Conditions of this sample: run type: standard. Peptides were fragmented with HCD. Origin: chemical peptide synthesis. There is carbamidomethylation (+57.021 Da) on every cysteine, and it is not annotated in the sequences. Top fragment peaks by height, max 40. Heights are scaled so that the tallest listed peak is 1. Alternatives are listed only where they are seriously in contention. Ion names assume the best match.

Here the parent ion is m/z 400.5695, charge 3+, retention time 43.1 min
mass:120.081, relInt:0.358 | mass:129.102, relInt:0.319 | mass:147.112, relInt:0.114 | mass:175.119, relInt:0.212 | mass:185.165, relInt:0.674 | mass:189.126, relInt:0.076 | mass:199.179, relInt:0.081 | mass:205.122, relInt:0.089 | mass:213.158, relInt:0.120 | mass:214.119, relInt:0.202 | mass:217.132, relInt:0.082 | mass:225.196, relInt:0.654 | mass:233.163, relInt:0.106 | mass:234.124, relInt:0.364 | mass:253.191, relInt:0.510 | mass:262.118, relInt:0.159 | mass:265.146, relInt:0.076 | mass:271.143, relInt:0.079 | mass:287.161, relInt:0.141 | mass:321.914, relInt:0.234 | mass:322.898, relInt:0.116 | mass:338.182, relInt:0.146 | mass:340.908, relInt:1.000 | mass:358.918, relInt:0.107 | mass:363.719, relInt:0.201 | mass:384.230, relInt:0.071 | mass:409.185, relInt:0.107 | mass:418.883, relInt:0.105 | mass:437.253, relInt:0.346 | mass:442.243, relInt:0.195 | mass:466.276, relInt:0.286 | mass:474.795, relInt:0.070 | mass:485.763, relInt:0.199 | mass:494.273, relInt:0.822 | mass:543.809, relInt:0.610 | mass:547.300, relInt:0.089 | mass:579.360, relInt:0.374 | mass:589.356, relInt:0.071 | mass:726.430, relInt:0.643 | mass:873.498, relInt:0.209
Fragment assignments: 175.119 is y1 +R, 338.182 is y2 +Y, 466.276 is y3 +K, 579.360 is y4 +L, 726.430 is y5 +F, 363.719 is y5 2+, 873.498 is y6 +F, 437.253 is y6 2+, 494.273 is y7 2+ +N, 543.809 is y8 2+ +V, 213.158 is b2 +LV, 485.763 is y7-NH3 2+, 185.165 is a2, 214.119 is int VN, 234.124 is int NF-CO, 262.118 is int NF, 409.185 is int NFF, 120.081 is immonium F
Peptide matches: {"LVNFFLKYR": "high, 99%"}
Matched intensity: 58%; Cleavages seen: 8 of 8; Neutral mass: 1198.687 Da; Residues whose order the peaks leave open: none